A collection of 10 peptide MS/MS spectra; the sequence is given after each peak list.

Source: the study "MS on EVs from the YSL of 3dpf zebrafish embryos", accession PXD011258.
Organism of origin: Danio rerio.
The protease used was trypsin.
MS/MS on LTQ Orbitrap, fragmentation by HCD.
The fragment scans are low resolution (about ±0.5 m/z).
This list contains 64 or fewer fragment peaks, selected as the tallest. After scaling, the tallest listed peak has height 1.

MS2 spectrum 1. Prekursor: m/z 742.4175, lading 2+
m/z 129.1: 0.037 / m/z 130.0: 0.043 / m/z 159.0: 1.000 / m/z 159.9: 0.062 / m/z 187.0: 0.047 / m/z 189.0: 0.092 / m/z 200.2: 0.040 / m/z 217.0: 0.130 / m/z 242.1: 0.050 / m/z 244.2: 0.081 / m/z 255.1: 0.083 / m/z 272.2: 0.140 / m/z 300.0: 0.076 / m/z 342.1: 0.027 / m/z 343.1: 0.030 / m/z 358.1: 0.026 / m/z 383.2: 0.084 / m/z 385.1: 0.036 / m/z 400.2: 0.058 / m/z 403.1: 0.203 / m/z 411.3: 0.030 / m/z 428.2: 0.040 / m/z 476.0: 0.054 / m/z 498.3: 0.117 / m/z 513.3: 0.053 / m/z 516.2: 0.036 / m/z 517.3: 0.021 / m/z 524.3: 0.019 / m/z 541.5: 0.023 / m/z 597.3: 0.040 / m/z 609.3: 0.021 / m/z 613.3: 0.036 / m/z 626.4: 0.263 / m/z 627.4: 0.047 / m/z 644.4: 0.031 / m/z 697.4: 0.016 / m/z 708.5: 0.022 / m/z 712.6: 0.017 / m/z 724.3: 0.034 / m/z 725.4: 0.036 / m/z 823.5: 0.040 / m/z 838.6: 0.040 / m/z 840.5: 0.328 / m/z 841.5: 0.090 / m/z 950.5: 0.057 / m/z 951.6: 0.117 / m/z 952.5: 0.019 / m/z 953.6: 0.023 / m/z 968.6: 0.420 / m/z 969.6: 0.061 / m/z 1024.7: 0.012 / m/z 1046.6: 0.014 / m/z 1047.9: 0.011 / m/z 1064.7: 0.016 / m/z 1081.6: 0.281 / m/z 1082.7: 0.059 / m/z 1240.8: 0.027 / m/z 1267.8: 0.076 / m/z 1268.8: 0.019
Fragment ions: y2+ = 244.2; y3+ = 400.2; y4+ = 513.3; y5+ = 626.4; y7+ = 840.5; y8+ = 968.6; y9+ = 1081.6; y9++ = 541.5; y10+ = 1267.8; b2+ = 217.0; b3+ = 403.1; b4+ = 516.2; b5+ = 644.4; b10+ = 1240.8; y1-H2O+ = 129.1; y1-NH3+ = 130.0; y3-NH3+ = 383.2; y6-NH3+ = 724.3; y7-NH3+ = 823.5; y8-H2O+ = 950.5; y8-NH3+ = 951.6; b3-H2O+ = 385.1; b4-H2O+ = 498.3; b6-H2O+ = 725.4; b8-H2O+ = 953.6; a2+ = 189.0; imm. W = 159.0; y7+ isotope = 841.5; y8-NH3+ isotope = 952.5; y8+ isotope = 969.6; y9+ isotope = 1082.7; y10+ isotope = 1268.8
Match: SEWLQVDLLRPK - secure, 99%
Theoretical neutral mass: 1482.8195 Da; Precursor error: +0.7 ppm; Matched intensity: 79%; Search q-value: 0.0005; Measured neutral mass: 1482.820 Da

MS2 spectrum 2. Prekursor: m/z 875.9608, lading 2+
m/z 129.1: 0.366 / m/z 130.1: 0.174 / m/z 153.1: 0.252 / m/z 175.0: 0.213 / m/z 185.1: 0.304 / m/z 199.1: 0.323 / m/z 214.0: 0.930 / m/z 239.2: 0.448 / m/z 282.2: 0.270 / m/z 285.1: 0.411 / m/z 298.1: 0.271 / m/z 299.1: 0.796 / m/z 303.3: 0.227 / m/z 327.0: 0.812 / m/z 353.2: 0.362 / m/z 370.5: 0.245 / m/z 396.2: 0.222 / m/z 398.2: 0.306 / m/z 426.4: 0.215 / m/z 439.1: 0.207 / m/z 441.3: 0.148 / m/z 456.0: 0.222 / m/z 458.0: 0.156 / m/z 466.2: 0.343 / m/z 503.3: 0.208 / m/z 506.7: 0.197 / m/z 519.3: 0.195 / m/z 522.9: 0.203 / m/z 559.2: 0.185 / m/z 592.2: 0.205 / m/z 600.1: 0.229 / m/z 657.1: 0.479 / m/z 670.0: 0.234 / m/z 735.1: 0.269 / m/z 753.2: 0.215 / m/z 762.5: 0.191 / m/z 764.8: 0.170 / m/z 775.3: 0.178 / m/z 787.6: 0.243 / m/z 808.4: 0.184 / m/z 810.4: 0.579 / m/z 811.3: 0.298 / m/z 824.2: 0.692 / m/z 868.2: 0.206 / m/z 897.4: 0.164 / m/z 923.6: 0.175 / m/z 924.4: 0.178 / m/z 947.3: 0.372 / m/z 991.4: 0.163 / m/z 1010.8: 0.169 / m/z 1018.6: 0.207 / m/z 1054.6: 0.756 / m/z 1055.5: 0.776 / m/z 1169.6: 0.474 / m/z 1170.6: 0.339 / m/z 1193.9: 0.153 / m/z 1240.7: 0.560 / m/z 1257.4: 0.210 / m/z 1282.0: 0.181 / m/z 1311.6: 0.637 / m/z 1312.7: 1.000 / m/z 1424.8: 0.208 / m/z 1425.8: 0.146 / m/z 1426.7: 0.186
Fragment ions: y1+ = 175.0; y5+ = 503.3; y8+ = 810.4; y9+ = 923.6; y10+ = 1054.6; y11+ = 1169.6; y12+ = 1240.7; y13+ = 1311.6; y14+ = 1424.8; b3+ = 214.0; y8+ isotope = 811.3; y11+ isotope = 1170.6; y14+ isotope = 1425.8
Match: GGVIIAADMLGSYGSLAR - secure, 99%
Theoretical neutral mass: 1749.9084 Da; Precursor error: -0.7 ppm; Matched intensity: 27%; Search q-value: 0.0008; Measured neutral mass: 1749.907 Da

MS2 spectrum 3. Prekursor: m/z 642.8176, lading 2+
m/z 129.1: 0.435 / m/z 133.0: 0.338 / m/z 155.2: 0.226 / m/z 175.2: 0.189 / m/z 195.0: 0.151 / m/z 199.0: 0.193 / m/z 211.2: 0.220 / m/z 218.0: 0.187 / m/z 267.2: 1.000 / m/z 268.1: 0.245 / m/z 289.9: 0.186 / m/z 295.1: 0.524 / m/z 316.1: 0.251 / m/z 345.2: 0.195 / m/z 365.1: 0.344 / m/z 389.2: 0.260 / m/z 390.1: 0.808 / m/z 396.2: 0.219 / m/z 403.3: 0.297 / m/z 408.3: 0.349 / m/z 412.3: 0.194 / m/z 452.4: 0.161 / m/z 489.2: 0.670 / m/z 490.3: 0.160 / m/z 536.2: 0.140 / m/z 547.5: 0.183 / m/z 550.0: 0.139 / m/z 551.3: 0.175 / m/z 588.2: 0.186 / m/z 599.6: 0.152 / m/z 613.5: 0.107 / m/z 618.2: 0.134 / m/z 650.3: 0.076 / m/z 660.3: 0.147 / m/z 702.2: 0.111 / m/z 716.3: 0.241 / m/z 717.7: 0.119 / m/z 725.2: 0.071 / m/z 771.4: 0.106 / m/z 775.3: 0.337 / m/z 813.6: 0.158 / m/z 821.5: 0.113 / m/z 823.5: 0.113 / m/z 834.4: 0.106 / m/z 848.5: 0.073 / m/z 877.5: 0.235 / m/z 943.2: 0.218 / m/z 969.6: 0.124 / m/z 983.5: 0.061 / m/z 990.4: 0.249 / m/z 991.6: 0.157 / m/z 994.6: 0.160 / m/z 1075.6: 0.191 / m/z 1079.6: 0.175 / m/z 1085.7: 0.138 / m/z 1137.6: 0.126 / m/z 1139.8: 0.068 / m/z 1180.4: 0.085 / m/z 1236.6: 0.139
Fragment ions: y2+ = 218.0; y4+ = 390.1; y5+ = 489.2; y6+ = 588.2; y9+ = 990.4; y10+ = 1137.6; b2+ = 295.1; b3+ = 408.3; y1-H2O+ = 129.1; y3-NH3+ = 316.1; a2+ = 267.2; y8+ or b7-H2O+ = 877.5; y5+ isotope = 490.3; y9+ isotope = 991.6
Match: FFLC[Carbamidomethyl]EVVGDAK - secure, 99%
Theoretical neutral mass: 1283.6220 Da; Precursor error: -1.1 ppm; Matched intensity: 41%; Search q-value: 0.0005; Measured neutral mass: 1283.621 Da

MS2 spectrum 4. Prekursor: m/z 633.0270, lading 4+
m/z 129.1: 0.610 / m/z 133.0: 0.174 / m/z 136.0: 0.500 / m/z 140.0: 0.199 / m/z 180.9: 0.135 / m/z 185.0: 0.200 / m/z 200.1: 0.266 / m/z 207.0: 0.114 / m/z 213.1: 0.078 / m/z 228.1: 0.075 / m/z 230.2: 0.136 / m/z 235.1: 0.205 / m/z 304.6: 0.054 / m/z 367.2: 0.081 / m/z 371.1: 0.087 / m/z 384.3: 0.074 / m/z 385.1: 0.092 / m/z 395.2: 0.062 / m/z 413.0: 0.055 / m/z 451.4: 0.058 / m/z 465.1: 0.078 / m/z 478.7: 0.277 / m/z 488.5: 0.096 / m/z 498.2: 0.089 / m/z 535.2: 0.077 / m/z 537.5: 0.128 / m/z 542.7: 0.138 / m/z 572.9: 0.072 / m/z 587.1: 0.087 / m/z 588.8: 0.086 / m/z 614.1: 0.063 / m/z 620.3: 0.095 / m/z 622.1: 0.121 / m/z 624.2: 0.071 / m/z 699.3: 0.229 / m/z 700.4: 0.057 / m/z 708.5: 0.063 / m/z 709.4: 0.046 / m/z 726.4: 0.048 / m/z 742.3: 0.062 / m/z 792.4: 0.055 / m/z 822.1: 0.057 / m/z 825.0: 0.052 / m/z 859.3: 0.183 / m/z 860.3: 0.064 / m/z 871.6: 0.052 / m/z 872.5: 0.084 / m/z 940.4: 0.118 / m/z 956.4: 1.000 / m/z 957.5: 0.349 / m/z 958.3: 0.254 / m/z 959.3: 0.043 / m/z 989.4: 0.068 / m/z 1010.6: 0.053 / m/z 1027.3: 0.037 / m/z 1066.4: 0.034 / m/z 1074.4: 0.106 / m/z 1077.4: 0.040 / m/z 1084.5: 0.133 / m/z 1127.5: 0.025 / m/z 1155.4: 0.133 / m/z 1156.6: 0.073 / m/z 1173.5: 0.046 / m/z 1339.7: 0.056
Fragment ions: y3+ = 498.2; y5+ = 699.3; y6+ = 859.3; y7+ = 956.4; y7++ = 478.7; y8+ = 1084.5; y8++ = 542.7; y9+ = 1155.4; y11+ = 1339.7; y16++ = 940.4; b2+ = 230.2; b2-NH3+ = 213.1; b4-H2O+ = 535.2; b9-NH3+ = 1074.4; b10-NH3+ = 1173.5; imm. Y = 136.0; y5+ isotope = 700.4; y6+ isotope = 860.3; y7+ isotope = 957.5; y9+ isotope = 1156.6
Match: QTYC[Carbamidomethyl]PHC[Carbamidomethyl]SGVALAKPC[Carbamidomethyl]SNYC[Carbamidomethyl]R - secure, 99%
Theoretical neutral mass: 2528.0817 Da; Precursor error: -1.1 ppm; Matched intensity: 46%; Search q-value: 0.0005; Measured neutral mass: 2528.079 Da

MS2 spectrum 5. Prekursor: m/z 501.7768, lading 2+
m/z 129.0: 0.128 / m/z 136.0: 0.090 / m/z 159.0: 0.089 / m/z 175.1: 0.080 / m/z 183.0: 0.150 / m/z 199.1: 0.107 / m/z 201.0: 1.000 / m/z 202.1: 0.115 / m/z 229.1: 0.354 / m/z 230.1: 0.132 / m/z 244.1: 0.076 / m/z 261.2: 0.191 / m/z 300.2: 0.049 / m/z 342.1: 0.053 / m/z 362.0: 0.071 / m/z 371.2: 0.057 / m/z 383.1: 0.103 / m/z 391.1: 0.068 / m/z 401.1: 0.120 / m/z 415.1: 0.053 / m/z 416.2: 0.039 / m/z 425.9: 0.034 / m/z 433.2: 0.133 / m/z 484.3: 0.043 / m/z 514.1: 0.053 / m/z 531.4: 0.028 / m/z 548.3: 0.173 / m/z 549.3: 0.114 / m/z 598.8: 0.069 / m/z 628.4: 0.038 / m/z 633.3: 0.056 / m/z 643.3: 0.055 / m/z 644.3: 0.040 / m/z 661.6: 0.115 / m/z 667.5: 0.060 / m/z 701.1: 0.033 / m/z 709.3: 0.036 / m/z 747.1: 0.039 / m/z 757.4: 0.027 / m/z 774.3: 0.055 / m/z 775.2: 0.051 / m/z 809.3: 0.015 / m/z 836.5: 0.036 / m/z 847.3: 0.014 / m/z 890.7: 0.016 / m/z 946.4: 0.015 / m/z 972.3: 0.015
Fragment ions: y2+ = 261.2; y4+ = 433.2; y5+ = 548.3; y7+ = 774.3; b2+ = 229.1; b3+ = 342.1; y1-H2O+ = 129.0; y2-NH3+ = 244.1; y6-H2O+ = 643.3; y7-NH3+ = 757.4; a2+ = 201.0
Match: DLLIDATNK - secure, 99%
Theoretical neutral mass: 1001.5393 Da; Precursor error: -0.3 ppm; Matched intensity: 50%; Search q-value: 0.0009; Measured neutral mass: 1001.539 Da

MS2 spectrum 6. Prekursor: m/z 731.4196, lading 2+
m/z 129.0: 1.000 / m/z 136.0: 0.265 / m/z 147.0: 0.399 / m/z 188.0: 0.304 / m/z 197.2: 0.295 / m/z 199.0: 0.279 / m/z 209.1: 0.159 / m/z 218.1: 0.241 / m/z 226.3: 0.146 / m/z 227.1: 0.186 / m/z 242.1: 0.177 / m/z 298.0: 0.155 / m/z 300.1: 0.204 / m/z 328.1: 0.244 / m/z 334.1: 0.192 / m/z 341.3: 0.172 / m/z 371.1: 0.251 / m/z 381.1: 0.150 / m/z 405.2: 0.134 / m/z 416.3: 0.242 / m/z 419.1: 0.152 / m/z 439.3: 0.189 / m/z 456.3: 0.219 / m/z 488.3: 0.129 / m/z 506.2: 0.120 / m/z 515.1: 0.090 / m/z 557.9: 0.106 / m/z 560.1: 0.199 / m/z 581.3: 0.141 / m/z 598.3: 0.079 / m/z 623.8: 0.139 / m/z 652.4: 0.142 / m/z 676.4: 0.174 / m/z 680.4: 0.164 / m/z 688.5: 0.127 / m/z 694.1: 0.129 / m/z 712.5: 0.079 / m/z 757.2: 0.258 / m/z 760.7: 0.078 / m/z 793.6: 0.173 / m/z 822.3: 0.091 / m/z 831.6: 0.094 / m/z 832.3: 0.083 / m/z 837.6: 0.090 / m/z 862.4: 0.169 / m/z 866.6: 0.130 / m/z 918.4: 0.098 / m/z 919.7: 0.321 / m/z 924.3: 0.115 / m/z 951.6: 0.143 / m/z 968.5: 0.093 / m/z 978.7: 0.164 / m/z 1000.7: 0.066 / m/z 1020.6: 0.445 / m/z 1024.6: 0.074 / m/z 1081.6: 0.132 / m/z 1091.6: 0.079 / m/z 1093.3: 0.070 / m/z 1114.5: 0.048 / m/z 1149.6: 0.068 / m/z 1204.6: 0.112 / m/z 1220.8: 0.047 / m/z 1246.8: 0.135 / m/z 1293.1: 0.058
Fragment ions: y1+ = 147.0; y2+ = 218.1; y3+ = 381.1; y6+ = 680.4; y7+ = 793.6; y9+ = 978.7; y10+ = 1091.6; y11+ = 1204.6; b3+ = 371.1; b9+ = 968.5; b10+ = 1081.6; y1-H2O+ = 129.0; b6-NH3+ = 652.4; b8-NH3+ = 822.3; b9-NH3+ = 951.6; a4+ = 456.3; imm. Y = 136.0
Match: KELIANLGEIYAK - secure, 98%
Theoretical neutral mass: 1460.8239 Da; Precursor error: +0.5 ppm; Matched intensity: 35%; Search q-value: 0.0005; Measured neutral mass: 1460.825 Da

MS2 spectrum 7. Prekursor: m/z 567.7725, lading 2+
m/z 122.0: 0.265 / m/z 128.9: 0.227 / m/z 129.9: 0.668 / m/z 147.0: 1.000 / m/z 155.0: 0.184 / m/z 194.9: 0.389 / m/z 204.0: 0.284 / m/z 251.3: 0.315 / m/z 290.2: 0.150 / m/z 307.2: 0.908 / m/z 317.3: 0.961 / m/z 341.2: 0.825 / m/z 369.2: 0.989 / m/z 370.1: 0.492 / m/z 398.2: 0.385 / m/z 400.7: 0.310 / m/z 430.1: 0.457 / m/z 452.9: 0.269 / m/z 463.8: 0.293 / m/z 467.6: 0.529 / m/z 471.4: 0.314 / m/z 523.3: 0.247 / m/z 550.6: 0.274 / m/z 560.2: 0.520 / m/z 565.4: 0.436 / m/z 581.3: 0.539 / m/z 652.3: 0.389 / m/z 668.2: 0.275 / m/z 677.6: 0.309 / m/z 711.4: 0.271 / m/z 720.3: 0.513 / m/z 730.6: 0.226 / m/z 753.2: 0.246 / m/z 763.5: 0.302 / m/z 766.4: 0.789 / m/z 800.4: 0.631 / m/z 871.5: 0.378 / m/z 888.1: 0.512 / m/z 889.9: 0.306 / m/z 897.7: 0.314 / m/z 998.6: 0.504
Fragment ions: y1+ = 147.0; y2+ = 307.2; y6+ = 766.4; b3+ = 369.2; b5+ = 581.3; b6+ = 668.2; y2-NH3+ = 290.2; a3+ = 341.2; a1+ or y1-H2O+ = 128.9
Match: RLVPDSC[Carbamidomethyl]C[Carbamidomethyl]K - secure, 98%
Theoretical neutral mass: 1133.5321 Da; Precursor error: -1.5 ppm; Matched intensity: 31%; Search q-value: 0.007; Measured neutral mass: 1133.530 Da

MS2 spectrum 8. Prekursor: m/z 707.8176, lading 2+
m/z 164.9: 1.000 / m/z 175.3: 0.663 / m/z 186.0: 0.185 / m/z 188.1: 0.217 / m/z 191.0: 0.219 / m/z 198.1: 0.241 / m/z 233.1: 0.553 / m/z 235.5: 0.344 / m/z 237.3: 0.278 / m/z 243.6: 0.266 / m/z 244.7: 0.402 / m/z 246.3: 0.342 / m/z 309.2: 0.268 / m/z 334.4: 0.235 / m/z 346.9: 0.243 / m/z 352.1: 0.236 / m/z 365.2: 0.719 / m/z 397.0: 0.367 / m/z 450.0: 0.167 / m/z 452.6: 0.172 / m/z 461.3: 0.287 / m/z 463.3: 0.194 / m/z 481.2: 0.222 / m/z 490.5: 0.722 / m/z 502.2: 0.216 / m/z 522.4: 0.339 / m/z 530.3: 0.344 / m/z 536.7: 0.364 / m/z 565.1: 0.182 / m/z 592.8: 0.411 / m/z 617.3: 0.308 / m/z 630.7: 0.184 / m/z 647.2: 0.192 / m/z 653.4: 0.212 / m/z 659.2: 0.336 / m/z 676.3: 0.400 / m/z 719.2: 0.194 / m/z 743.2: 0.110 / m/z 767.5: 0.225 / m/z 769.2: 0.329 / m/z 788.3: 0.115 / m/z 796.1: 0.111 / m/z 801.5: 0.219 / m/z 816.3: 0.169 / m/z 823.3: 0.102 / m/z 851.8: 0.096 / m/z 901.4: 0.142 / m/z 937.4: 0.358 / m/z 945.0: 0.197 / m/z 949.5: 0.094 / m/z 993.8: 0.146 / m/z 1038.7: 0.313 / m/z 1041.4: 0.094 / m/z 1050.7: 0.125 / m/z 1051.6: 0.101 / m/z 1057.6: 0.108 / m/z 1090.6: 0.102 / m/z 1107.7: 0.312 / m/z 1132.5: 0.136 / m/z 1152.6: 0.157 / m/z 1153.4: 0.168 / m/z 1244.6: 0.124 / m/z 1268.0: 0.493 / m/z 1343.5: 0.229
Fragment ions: y1+ = 175.3; y2+ = 246.3; y4+ = 490.5; y6+ = 676.3; y7+ = 823.3; y8+ = 937.4; y9+ = 1050.7; y10+ = 1107.7; y11+ = 1268.0; b3+ = 365.2; b9+ = 1038.7; y10-NH3+ = 1090.6; b10-NH3+ = 1152.6; y9+ isotope = 1051.6
Match: M[Oxidation]C[Carbamidomethyl]GLNFADLMAR - secure, 99%
Theoretical neutral mass: 1413.6203 Da; Precursor error: +0.2 ppm; Matched intensity: 29%; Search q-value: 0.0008; Measured neutral mass: 1413.621 Da

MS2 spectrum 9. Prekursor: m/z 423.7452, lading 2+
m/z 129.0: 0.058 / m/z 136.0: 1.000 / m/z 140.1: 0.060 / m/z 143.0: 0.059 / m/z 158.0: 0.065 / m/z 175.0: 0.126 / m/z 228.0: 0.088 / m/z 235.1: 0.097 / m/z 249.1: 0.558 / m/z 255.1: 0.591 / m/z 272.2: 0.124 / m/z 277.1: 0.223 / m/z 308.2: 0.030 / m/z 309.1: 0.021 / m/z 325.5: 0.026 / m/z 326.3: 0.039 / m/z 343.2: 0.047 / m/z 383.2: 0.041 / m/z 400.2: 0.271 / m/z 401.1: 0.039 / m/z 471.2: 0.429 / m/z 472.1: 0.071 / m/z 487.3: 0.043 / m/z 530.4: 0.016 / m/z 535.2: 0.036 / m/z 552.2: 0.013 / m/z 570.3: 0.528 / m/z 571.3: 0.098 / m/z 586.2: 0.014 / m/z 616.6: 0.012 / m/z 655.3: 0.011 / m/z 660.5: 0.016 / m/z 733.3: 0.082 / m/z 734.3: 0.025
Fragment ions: y1+ = 175.0; y2+ = 272.2; y3+ = 343.2; y4+ = 400.2; y5+ = 471.2; y6+ = 570.3; y7+ = 733.3; b2+ = 277.1; y1-NH3+ = 158.0; y2-NH3+ = 255.1; y4-NH3+ = 383.2; a2+ = 249.1; imm. Y = 136.0; y4+ isotope = 401.1; y5+ isotope = 472.1; y6+ isotope = 571.3; y7+ isotope = 734.3
Match: LYVAGAPR - secure, 99%
Theoretical neutral mass: 845.4759 Da; Precursor error: -0.1 ppm; Matched intensity: 87%; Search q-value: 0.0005; Measured neutral mass: 845.476 Da

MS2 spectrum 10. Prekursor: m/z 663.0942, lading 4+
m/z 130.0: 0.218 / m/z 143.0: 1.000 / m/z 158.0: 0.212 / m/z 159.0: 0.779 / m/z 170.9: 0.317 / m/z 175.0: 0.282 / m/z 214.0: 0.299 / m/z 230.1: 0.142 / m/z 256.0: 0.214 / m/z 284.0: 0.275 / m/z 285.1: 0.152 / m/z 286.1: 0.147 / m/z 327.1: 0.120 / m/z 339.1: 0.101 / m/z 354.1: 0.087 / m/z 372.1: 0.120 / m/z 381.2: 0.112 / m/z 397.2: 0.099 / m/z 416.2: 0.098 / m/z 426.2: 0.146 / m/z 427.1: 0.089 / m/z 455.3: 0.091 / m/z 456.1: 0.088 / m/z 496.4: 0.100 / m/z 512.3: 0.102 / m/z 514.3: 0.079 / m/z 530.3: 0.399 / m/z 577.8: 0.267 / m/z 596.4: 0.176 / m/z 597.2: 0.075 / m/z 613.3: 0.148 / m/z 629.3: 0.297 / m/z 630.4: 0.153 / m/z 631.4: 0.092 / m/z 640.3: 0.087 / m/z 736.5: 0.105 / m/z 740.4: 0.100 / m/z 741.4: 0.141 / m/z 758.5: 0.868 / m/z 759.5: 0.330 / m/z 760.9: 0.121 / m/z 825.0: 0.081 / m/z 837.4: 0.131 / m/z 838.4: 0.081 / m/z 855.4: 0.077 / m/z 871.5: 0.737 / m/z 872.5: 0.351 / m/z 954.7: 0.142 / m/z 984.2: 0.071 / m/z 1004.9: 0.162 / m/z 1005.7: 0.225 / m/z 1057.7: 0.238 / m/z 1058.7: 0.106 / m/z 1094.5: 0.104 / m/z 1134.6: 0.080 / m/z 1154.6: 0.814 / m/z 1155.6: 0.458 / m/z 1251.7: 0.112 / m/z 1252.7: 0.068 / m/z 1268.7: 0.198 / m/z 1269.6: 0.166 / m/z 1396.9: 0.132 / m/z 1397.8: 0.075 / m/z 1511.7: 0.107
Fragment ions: y1+ = 175.0; y3+ = 416.2; y4+ = 530.3; y5+ = 629.3; y6+ = 758.5; y7+ = 871.5; y8+ = 1057.7; y9+ = 1154.6; y9++ = 577.8; y10+ = 1268.7; y11+ = 1396.9; y12+ = 1511.7; y13++ = 825.0; y16++ = 954.7; y17++ = 1004.9; b2+ = 170.9; b5+ = 455.3; y1-NH3+ = 158.0; y4-H2O+ = 512.3; y6-H2O+ = 740.4; y6-NH3+ = 741.4; y10-NH3+ = 1251.7; a2+ = 143.0; a6+ = 613.3; imm. W = 159.0; y5+ isotope = 630.4; y6+ isotope = 759.5; y7+ isotope = 872.5; y8+ isotope = 1058.7; y9+ isotope = 1155.6; y10-NH3+ isotope = 1252.7; y10+ isotope = 1269.6; y11+ isotope = 1397.8
Match: GLVNAWTSATHDKNPWIEVNLQR - secure, 99%
Theoretical neutral mass: 2648.3459 Da; Precursor error: +0.7 ppm; Matched intensity: 70%; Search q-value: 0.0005; Measured neutral mass: 2648.348 Da